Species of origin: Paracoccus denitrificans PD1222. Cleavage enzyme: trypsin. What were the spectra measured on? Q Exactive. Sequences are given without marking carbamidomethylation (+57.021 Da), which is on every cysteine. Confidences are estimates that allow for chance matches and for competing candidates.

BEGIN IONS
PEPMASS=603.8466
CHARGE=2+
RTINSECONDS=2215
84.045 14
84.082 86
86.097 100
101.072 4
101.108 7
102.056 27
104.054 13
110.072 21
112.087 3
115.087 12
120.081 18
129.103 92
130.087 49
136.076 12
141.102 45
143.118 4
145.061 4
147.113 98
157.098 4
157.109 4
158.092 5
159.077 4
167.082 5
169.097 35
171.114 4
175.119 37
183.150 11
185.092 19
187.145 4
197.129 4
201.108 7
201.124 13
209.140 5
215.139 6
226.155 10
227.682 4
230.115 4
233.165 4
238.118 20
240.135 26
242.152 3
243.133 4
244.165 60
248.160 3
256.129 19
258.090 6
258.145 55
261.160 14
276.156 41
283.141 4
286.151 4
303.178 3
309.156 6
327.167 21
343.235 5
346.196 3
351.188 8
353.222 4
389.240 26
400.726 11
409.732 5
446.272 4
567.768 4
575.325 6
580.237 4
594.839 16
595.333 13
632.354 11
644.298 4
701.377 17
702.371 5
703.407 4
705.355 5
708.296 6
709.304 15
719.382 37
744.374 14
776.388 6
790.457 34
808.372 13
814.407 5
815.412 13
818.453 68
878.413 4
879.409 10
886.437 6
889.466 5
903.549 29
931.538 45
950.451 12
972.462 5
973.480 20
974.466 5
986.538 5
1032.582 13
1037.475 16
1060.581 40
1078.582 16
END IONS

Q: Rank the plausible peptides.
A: RAYLAGSVLEK (confidence 99%)

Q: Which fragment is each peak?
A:
86.097  imm(L/I)
147.113  y1
129.103  y1-H2O
84.082  imm(K-NH3)
818.453  b8
258.145  y2-H2O
130.087  y1-NH3
931.538  b9
276.156  y2
1060.581  b10
719.382  b7
790.457  a8
903.549  a9
102.056  imm(E)
389.240  y3
701.377  b7-H2O
594.839  p-H2O++
84.045  imm(E-H2O)
1032.582  y10-H2O
595.333  p-NH3++
136.076  imm(Y)
632.354  b6
400.726  b8-H2O++
351.188  b7-H2O++
101.108  imm(K)
215.139  internal-LE-CO
575.325  b5
409.732  b8++
243.133  internal-LE
145.061  internal-GS
703.407  y7
242.152  internal-LAG
112.087  imm(R-NH3)

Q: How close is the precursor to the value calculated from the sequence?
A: The error is +1.5 ppm relative to the theoretical m/z of 603.8457.